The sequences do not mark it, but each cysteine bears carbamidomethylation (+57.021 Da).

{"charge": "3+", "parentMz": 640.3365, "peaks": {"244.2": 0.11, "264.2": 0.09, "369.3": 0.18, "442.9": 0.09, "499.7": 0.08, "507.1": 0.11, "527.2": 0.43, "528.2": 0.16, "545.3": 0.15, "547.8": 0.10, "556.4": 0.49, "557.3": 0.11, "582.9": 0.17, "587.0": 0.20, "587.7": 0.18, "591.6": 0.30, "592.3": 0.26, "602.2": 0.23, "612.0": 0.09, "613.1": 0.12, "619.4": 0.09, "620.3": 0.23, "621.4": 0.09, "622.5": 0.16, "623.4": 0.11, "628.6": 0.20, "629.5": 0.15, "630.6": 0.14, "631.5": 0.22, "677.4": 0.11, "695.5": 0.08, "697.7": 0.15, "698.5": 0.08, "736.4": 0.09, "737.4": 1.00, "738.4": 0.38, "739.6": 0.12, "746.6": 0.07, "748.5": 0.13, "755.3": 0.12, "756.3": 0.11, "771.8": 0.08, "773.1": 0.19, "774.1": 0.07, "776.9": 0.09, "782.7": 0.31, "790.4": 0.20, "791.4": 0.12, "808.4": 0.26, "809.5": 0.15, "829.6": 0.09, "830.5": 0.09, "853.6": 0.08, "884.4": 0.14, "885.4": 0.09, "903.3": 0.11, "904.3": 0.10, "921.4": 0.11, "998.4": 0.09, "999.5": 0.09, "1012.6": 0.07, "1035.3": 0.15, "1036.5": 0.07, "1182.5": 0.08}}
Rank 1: EMYTLGLINFPIPGEPK, confident
Precursor error: -1.7 ppm
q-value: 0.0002
Neutral mass: 1917.988 Da
Identified fragments:
* 737.4 = y7
* 556.4 = y10++
* 527.2 = y5
* 738.4 = y7 13C
* 591.6 = b10++
* 808.4 = b7
* 620.3 = b5-H2O
* 631.5 = b11-H2O++
* 790.4 = b7-H2O
* 369.3 = y7++
* 582.9 = b10-H2O++
* 528.2 = y5 13C
* 809.5 = b7 13C
* 1035.3 = b9
* 884.4 = y8
* 748.5 = y14++
* 613.1 = y11++
* 791.4 = b7-H2O 13C
* 244.2 = y2
* 507.1 = b4-H2O
* 921.4 = b8
* 442.9 = y8++
* 264.2 = y5++
* 998.4 = y9
* 621.4 = b5-H2O 13C
* 885.4 = y8 13C
* 736.4 = b13-H2O++
* 1182.5 = b10
* 499.7 = y9++
* 1036.5 = b9 13C

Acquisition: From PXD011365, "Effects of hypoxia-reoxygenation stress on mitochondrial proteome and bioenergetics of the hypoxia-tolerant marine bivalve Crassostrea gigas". Sample species: Magallana gigas. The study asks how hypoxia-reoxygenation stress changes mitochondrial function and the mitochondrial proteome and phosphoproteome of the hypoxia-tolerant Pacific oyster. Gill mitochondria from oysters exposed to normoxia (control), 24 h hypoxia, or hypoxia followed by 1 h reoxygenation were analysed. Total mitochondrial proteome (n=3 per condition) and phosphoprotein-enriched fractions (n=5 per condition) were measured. The sample: material: gill mitochondria; extract: phosphoprotein-enriched mitochondrial proteins. Proteins were proteolysed with trypsin. The fragment scans are low resolution (about ±0.5 m/z).